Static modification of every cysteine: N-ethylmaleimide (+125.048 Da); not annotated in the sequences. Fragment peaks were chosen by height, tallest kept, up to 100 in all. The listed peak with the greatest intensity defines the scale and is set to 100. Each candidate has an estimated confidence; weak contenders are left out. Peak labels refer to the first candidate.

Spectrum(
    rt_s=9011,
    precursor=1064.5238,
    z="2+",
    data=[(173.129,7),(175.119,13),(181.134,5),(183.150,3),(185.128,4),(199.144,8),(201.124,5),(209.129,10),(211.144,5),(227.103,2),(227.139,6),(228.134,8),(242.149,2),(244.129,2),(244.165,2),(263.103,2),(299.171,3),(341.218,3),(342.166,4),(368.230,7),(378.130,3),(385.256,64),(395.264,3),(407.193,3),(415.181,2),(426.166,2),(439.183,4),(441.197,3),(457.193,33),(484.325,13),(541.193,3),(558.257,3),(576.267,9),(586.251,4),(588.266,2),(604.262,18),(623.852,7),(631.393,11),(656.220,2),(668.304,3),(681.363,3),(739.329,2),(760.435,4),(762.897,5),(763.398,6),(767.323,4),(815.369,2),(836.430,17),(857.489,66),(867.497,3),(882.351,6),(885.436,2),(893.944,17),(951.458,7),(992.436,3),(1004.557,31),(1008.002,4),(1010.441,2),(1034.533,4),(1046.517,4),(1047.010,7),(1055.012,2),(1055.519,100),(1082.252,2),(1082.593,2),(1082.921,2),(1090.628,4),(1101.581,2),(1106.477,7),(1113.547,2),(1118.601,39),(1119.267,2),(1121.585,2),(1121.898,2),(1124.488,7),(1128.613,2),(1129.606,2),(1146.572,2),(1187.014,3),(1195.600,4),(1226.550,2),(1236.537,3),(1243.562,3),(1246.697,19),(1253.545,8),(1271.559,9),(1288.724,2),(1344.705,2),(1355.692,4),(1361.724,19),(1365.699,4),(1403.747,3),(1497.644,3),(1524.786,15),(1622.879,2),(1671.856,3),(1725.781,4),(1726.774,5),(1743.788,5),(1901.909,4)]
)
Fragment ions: 175.119: y1; 183.150: int(PL-CO); 199.144: a2; 209.129: b2-H2O; 211.144: int(PL); 227.103: int(PE); 227.139: b2; 244.129: int(DK); 263.103: int(DF); 342.166: b3; 368.230: y3-NH3; 378.130: int(DDF); 385.256: y3; 407.193: int(YDK); 426.166: int(DFY); 439.183: b4-H2O; 457.193: b4; 484.325: y4; 541.193: int(DDFY); 576.267: a5; 586.251: b5-H2O; 604.262: b5; 623.852: y10++; 631.393: y5; 681.363: y11++; 739.329: a6; 760.435: y6; 762.897: y12++; 763.398: y12++ isotope; 767.323: b6; 836.430: y13++; 857.489: y7; 882.351: b7; 885.436: y14-NH3++; 893.944: y14++; 951.458: y15++; 992.436: b8-H2O; 1004.557: y8; 1008.002: y16++; 1010.441: b8; 1055.519: parent-H2O++; 1101.581: y9-NH3; 1106.477: b9-H2O; 1118.601: y9; 1124.488: b9; 1243.562: a10; 1246.697: y10; 1253.545: b10-H2O; 1271.559: b10; 1344.705: y11-NH3; 1361.724: y11; 1497.644: b12; 1524.786: y12; 1671.856: y13; 1725.781: b14-H2O; 1726.774: b14-NH3; 1743.788: b14; 1901.909: y15
Candidate: [+42.0106]-ALDDFYDKNFPEFVPLR
Confidence: 0.75
Next best: -

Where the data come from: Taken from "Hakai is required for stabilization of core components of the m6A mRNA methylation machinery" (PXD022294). Organism of origin: Drosophila melanogaster. Sample details: strain: S2R+; material: cells; silac mix: Hakai knockdown (heavy) vs lacZ control knockdown (light), forward. Digested with trypsin. The instrument in this experiment was Q Exactive Plus; ions were fragmented by HCD.